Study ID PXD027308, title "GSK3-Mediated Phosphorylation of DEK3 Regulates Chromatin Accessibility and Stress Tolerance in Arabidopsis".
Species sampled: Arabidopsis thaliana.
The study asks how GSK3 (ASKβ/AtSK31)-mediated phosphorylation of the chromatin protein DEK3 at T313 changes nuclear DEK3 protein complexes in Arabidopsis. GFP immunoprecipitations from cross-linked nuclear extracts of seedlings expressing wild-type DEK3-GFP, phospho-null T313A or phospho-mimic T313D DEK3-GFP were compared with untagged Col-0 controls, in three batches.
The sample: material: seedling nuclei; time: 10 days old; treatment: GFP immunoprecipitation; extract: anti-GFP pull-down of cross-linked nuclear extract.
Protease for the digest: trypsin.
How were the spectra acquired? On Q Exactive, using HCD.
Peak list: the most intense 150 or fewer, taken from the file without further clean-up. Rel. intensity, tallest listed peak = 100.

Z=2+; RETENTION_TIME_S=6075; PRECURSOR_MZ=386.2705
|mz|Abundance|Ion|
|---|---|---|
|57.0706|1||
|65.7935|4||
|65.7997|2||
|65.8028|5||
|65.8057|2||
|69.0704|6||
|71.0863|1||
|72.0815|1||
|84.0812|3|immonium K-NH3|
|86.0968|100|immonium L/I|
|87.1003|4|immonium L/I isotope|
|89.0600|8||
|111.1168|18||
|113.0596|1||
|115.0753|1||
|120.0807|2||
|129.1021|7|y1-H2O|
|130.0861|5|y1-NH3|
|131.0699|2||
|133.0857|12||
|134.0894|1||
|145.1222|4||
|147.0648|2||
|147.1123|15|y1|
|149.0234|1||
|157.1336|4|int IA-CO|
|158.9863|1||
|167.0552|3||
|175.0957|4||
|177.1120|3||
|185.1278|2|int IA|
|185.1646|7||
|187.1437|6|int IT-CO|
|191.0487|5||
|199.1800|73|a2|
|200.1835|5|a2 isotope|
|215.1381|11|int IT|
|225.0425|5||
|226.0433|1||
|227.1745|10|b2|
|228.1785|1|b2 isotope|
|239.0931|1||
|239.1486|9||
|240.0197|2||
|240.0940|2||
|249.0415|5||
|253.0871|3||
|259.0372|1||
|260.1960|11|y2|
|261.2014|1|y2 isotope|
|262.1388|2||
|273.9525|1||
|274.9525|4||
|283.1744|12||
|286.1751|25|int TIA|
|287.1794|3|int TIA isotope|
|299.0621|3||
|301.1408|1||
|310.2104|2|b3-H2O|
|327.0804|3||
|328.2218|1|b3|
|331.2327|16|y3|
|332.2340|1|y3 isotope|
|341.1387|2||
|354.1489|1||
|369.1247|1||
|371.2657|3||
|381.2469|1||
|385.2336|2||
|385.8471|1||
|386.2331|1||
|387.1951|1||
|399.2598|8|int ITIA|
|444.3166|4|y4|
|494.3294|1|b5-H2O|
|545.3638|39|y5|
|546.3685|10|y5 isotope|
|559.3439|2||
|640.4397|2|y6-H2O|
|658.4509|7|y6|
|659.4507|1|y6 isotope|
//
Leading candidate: LITIAIK, weak or ILTIALK, weak
Precursor neutral mass: 770.526 Da